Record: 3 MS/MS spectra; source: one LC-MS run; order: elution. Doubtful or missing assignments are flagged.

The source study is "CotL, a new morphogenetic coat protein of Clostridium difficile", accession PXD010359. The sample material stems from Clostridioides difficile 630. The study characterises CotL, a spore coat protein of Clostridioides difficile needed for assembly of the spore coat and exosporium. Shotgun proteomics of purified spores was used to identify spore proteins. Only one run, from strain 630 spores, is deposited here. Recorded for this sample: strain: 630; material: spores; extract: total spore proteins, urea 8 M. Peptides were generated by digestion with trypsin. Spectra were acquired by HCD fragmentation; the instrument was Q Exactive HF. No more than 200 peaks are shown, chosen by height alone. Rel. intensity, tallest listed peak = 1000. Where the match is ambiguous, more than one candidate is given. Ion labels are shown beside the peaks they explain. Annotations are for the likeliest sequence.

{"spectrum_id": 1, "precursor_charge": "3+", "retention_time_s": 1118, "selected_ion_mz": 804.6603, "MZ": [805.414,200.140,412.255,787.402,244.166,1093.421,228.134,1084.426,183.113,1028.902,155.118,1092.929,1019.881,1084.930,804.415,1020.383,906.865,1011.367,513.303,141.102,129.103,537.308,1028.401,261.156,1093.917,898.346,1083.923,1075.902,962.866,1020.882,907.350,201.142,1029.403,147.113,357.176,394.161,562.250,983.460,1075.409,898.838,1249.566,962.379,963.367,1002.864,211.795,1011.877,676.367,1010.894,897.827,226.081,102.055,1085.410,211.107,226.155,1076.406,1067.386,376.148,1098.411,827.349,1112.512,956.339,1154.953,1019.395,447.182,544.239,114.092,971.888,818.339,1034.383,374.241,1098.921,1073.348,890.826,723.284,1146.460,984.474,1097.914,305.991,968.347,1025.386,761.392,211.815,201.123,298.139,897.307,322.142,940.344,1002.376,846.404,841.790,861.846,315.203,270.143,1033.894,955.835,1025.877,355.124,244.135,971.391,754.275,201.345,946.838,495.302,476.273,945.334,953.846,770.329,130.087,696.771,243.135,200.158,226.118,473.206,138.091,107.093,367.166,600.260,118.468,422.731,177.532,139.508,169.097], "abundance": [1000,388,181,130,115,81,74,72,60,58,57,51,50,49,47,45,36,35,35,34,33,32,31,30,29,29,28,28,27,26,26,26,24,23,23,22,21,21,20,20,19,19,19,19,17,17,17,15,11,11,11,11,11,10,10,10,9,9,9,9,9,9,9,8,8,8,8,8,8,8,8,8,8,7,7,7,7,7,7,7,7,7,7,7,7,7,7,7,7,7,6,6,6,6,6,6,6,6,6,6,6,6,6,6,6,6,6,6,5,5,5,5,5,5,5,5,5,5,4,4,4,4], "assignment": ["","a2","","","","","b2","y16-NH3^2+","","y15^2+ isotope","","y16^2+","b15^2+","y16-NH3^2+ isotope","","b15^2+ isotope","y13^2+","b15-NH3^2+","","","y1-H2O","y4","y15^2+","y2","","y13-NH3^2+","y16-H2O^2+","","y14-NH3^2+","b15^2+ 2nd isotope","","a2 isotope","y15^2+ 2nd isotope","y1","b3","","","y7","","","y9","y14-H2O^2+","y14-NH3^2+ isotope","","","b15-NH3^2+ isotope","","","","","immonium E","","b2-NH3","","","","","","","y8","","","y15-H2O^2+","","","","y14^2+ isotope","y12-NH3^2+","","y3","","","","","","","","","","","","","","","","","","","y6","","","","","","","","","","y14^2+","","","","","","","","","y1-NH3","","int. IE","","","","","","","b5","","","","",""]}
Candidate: NIENEC(cam)NC(cam)EHEHH(cam)DYLNK, 60% / NIENEC(cam)NC(cam)EHEH(cam)HDYLNK, 5% / NIENEC(cam)NC(cam)EHEHHD(cam)YLNK, 5%
The peaks do not settle the modification site.

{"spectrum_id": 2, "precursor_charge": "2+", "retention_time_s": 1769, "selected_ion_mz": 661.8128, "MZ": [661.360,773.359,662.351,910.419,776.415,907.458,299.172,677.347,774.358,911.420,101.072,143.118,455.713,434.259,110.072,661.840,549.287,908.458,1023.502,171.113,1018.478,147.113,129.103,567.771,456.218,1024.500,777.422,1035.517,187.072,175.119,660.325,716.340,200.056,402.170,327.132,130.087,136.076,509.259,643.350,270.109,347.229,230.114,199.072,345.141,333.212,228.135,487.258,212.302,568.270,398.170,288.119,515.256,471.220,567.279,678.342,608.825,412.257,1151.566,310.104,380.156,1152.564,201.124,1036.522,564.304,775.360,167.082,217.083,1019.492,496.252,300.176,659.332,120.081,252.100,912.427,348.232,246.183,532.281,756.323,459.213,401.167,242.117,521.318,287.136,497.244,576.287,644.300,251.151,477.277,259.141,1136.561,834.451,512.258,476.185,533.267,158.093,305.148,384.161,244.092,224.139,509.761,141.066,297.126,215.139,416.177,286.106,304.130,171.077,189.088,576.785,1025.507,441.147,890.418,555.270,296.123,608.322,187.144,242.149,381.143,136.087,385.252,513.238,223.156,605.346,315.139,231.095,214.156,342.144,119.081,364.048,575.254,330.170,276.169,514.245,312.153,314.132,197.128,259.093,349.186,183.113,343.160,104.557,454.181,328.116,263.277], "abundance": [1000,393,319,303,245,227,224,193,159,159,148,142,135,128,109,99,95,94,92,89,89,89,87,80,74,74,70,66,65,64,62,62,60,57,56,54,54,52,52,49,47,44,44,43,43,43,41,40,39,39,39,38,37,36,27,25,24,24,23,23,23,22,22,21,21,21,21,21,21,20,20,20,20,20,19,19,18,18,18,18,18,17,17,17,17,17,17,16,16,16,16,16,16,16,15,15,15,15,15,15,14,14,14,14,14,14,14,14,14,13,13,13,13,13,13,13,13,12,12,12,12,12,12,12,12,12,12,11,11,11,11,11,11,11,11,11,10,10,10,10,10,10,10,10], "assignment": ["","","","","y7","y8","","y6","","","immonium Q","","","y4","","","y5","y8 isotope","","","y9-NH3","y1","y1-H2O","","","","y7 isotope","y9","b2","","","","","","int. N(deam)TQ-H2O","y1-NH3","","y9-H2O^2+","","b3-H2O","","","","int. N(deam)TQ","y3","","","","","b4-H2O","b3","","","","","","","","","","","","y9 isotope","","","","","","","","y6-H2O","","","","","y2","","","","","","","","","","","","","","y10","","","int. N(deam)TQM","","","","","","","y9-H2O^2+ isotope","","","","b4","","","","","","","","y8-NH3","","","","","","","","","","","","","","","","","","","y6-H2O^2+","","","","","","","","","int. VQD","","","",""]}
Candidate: AN(deam)TQMVQDTSVK, 99%

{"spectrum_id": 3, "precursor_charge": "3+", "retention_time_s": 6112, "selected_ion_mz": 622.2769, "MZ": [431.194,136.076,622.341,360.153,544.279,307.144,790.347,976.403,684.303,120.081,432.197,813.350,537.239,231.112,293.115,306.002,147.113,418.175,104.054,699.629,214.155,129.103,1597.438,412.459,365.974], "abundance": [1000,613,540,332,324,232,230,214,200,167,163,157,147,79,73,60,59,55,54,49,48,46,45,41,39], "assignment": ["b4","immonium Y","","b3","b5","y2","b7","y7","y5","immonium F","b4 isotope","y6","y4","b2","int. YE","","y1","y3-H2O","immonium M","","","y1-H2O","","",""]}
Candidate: (+26)-FGEALMDVYEFTEC(cam)K, 90%